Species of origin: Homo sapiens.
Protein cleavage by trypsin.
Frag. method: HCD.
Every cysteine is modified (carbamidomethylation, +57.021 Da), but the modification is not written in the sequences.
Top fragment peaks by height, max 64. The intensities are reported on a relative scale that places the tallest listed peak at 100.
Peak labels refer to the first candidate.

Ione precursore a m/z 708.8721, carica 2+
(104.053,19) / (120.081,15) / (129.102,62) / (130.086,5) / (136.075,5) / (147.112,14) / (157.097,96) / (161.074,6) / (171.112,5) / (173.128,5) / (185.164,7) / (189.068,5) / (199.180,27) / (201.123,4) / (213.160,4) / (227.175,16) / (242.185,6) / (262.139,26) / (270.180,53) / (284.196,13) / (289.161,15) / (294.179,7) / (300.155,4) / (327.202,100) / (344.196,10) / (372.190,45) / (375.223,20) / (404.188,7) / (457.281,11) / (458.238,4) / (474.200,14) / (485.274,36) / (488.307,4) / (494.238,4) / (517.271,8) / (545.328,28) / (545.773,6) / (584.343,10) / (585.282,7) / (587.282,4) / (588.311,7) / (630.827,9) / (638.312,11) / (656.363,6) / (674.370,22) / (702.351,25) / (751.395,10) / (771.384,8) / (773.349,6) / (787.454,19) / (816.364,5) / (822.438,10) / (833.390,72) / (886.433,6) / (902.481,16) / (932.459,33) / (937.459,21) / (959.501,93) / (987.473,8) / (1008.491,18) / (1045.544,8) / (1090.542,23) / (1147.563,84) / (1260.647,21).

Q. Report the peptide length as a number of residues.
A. 13 residues long.

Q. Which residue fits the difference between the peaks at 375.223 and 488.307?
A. Peak-to-peak difference 113.084; matches leucine or isoleucine (L/I), residue mass 113.084.

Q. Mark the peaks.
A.
- b3, 327.202
- b1, 157.097
- y9, 959.501
- y11, 1147.563
- a1, 129.102
- b2, 270.180
- y5, 545.328
- internal-LI-CO, 199.180
- y2, 262.139
- y10, 1090.542
- y6, 674.370
- y12, 1260.647
- y3, 375.223
- y7, 787.454
- imm(M), 104.053
- y8, 902.481
- internal-LI, 227.175
- y1, 147.112
- internal-GLI, 284.196
- y12++, 630.827
- a2, 242.185
- y6-H2O, 656.363
- y10++, 545.773
- internal-GM-CO, 161.074
- internal-GM, 189.068
- y1-NH3, 130.086
- internal-LG, 171.112
- b4, 458.238
- internal-IEG, 300.155
- y4, 488.307

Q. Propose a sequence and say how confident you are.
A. (carb)-LLGMGDIEGLIDK
Posterior probability: 99%

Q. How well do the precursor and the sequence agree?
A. m/z calculated: 708.8738. Resulting error: -2.4 ppm.

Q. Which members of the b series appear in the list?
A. b1, b2, b3 and b4.

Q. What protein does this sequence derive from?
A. Signal recognition particle subunit SRP54 (SRP54, P61011), residues 294 to 306.

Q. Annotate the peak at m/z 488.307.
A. The peak at m/z 488.307 belongs to y4, i.e. the last 4 residues (LIDK), charge 1+.